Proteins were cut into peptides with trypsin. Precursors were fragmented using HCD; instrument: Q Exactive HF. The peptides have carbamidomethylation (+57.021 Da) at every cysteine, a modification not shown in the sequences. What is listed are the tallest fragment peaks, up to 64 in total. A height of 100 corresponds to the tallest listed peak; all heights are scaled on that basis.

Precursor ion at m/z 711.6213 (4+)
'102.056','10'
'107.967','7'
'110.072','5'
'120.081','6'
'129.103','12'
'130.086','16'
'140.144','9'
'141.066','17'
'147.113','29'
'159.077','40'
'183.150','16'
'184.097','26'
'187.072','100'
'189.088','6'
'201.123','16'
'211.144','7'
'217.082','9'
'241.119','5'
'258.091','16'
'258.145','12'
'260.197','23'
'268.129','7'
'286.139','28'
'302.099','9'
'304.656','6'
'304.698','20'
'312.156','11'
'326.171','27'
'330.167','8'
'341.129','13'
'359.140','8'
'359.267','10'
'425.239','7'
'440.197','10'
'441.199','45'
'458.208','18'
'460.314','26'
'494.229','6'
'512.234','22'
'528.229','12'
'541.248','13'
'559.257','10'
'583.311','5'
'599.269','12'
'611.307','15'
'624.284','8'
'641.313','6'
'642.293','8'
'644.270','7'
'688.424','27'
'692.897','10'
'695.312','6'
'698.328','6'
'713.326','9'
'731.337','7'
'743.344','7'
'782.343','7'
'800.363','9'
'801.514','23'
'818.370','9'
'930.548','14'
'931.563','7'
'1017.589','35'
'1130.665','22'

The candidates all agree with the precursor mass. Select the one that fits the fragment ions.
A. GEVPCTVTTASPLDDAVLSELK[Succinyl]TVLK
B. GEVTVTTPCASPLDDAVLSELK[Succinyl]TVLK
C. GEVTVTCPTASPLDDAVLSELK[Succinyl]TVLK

GEVPCTVTTASPLDDAVLSELK[Succinyl]TVLK, labeled A.

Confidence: 99%
Fragment matches:
m/z 102.056: imm E
m/z 129.103: y1-H2O+
m/z 130.086: y1-NH3+
m/z 147.113: y1+
m/z 159.077: a2+
m/z 183.150: internal PL-CO
m/z 187.072: b2+
m/z 189.088: internal SE-CO
m/z 201.123: internal TV
m/z 211.144: internal PL
m/z 217.082: internal SE
m/z 258.091: internal PC
m/z 258.145: a3+
m/z 260.197: y2+
m/z 268.129: b3-H2O+
m/z 286.139: b3+
m/z 302.099: internal DDA
m/z 312.156: internal K[Succinyl]T-H2O
m/z 326.171: internal EVP
m/z 330.167: internal K[Succinyl]T
m/z 341.129: internal PCT-H2O
m/z 359.140: internal PCT
m/z 359.267: y3+
m/z 441.199: internal PLDD
m/z 458.208: internal VPCT
m/z 460.314: y4+
m/z 512.234: internal PLDDA
m/z 559.257: internal PCTVT
m/z 611.307: internal PLDDAV
m/z 644.270: b6+
m/z 688.424: y5+
m/z 743.344: b7+
m/z 801.514: y6+
m/z 930.548: y7+
m/z 1017.589: y8+
m/z 1130.665: y9+